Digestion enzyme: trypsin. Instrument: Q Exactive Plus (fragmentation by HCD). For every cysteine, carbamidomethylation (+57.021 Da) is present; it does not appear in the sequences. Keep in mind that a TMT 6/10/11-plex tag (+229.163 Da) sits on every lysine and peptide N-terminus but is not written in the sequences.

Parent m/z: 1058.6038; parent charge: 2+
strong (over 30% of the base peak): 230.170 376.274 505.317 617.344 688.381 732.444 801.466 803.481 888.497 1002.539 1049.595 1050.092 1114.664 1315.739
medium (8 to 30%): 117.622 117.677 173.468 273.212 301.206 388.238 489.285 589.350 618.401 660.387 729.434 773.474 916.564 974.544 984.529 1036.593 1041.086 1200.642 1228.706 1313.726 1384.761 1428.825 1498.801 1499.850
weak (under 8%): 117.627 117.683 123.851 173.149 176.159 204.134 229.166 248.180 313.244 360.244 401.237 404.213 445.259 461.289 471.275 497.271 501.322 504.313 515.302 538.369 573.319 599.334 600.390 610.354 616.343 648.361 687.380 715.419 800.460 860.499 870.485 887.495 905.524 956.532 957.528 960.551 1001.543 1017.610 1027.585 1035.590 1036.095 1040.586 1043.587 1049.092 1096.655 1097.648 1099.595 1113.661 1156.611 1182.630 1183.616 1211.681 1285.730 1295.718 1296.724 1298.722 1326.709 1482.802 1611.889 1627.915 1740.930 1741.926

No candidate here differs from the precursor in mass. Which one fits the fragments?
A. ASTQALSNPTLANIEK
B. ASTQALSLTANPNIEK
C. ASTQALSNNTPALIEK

A

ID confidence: secure, 99%
Labelled peaks: 230.17 cleaved tag; 273.21 a1; 301.21 b1; 360.24 a2; 376.27 y1; 388.24 b2; 461.29 a3; 471.28 b3-18; 489.29 b3; 497.27 PTLAN internal; 505.32 y2; 589.35 a4; 599.33 b4-18; 600.39 y3-18; 610.35 PTLANI internal; 617.34 b4; 618.40 y3; 660.39 a5; 688.38 b5; 715.42 y4-17; 732.44 y4; 773.47 a6; 801.47 b6; 803.48 y5; 860.50 a7; 870.49 b7-18; 888.50 b7; 916.56 y6; 974.54 a8; 984.53 b8-18; 1002.54 b8; 1017.61 y7; 1049.60 parent-18(2+); 1050.09 parent-17(2+); 1096.66 y8-18; 1097.65 y8-17; 1099.60 b9; 1114.66 y8; 1182.63 b10-18; 1183.62 b10-17; 1200.64 b10; 1211.68 y9-17; 1228.71 y9; 1285.73 a11; 1295.72 b11-18; 1296.72 b11-18 isotope; 1298.72 y10-17; 1313.73 b11; 1315.74 y10; 1384.76 b12; 1428.83 y11; 1498.80 b13; 1499.85 y12; 1611.89 b14; 1627.92 y13; 1740.93 b15; 1741.93 b15 isotope